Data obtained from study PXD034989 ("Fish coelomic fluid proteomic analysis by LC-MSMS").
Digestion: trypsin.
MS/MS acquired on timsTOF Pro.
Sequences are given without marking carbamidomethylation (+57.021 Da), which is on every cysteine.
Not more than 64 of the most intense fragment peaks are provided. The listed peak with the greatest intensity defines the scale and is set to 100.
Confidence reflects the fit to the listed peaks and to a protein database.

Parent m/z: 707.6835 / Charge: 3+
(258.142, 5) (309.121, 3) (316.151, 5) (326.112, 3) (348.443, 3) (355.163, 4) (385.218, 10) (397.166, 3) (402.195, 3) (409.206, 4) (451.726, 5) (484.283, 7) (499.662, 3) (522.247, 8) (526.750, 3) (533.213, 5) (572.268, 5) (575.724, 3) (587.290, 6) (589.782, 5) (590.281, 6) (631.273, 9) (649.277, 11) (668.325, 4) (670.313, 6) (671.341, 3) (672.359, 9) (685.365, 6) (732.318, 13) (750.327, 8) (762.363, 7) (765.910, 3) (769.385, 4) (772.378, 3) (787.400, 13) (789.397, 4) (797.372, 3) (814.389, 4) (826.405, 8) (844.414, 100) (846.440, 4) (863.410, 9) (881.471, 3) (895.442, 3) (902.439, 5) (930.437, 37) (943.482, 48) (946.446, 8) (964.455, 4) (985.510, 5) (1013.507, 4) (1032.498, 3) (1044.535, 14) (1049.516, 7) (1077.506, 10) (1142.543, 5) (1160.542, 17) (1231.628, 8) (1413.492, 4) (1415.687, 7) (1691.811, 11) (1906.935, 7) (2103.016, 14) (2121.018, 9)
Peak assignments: 385.22 -> y3; 484.28 -> y4; 672.36 -> y6; 787.40 -> y7; 844.41 -> y8; 943.48 -> y9; 1044.54 -> y10; 1906.94 -> y17; 316.15 -> b3; 930.44 -> b8; 1077.51 -> b9; 589.78 -> b10^2; 769.39 -> y7-18; 826.41 -> y8-18; 587.29 -> y11-18^2; 1160.54 -> b10-18; 902.44 -> a8; 1049.52 -> a9; 2121.02 -> precursor; 258.14 -> int. KE; 590.28 -> b10^2 iso1
Peptide call: DVTLKEDEFTVGDSTVTHK
ID confidence: 0.99
Elemental formula: C91H145N23O35 | Calculated mass: 2120.0273 Da | Backbone bonds with an ion: 10 of 18